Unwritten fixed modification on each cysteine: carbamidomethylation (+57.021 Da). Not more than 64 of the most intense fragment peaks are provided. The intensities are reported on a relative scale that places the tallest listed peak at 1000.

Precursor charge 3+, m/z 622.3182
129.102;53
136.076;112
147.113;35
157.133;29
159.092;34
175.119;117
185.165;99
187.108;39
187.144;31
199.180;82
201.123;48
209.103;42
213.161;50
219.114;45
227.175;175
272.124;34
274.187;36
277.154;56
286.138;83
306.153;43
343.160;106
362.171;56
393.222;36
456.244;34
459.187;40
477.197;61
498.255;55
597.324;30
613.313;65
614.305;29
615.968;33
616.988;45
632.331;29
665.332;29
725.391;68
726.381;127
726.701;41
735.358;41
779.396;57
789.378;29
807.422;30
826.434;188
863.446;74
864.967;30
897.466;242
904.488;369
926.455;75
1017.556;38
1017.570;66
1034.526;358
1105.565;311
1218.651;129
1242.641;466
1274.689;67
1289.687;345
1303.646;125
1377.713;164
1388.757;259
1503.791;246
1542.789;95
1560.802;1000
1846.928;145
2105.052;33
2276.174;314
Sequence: [Formyl]-YLGDVAIAHATGAVWHR [low]
Observed mass: 1863.933 Da
Fragment assignments:
175.119  y1 +R
498.255  y3 +WH
597.324  y4 +V
725.391  y6 +GA
826.434  y7 +T
897.466  y8 +A
1034.526  y9 +H
1105.565  y10 +A
1218.651  y11 +I
1289.687  y12 +A
1388.757  y13 +V
1503.791  y14 +D
1560.802  y15 +G
362.171  b3 +[Formyl]-YLG
477.197  b4 +D
1542.789  y15-H2O
459.187  b4-H2O
277.154  a2
209.103  internal-AH
272.124  internal-GDV
286.138  internal-LGD
343.160  internal-GDVA
393.222  internal-AIAH
136.076  immonium Y
159.092  immonium W

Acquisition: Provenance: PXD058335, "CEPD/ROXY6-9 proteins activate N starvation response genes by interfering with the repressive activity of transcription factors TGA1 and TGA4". The material is from Arabidopsis thaliana. Protease: trypsin. Which instrument? Q Exactive HF. Peaks come from MaxQuant's processed lists, in which most multiply charged fragments are given as 1+.